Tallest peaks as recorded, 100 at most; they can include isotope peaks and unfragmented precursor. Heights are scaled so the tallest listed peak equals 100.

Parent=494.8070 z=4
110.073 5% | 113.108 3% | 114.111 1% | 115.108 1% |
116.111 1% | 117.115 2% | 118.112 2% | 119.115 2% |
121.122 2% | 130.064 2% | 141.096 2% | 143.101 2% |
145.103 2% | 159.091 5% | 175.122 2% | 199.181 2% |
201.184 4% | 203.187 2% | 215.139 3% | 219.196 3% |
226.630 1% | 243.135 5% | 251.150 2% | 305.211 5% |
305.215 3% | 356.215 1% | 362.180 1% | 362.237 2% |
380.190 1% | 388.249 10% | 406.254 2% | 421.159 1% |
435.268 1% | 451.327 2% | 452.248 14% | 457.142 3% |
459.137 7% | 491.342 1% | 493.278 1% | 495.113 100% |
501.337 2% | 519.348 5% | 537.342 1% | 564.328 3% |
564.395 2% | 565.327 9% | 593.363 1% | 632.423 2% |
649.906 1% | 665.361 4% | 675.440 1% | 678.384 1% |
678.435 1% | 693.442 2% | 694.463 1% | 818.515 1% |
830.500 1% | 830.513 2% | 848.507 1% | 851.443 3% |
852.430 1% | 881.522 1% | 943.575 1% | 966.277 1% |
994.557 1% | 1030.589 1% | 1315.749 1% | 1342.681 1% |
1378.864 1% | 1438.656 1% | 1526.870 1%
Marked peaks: 451.327 y1; 564.395 y2; 693.442 y3; 830.500 y4; 943.575 y5; 593.363 y7²⁺; 649.906 y8²⁺; 452.248 b1; 565.327 b2; 675.440 y3-H2O; 537.342 a2; 356.215 LLE internal; 362.180 LHE-H2O internal; 380.190 LHE internal; 493.278 EILH internal; 110.073 imm. H; 305.211 cleaved tag; 113.108 reporter ion; 114.111 reporter ion; 115.108 reporter ion; 116.111 reporter ion; 117.115 reporter ion; 118.112 reporter ion; 119.115 reporter ion; 121.122 reporter ion
Interpretation: [iTRAQ8plex]-M[Oxidation]LLLEILHEIK[iTRAQ8plex] (prob. 99%)
Modified residues: an iTRAQ 8-plex tag on the N-terminus, oxidation on M1 and an iTRAQ 8-plex tag on K11
Calculated monoisotopic mass: 1975.2001 Da
Error: -0.6 ppm
Matched intensity: 26%
Backbone bonds with an ion: 9 of 10
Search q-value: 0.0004
Protein match: ERO1-like protein alpha (ERO1A, Q96HE7)
Protein positions: 342-352

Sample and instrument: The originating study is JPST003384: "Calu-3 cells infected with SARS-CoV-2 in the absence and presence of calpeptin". Sample: Homo sapiens. Proteolysis: trypsin. Instrument: TripleTOF 5600.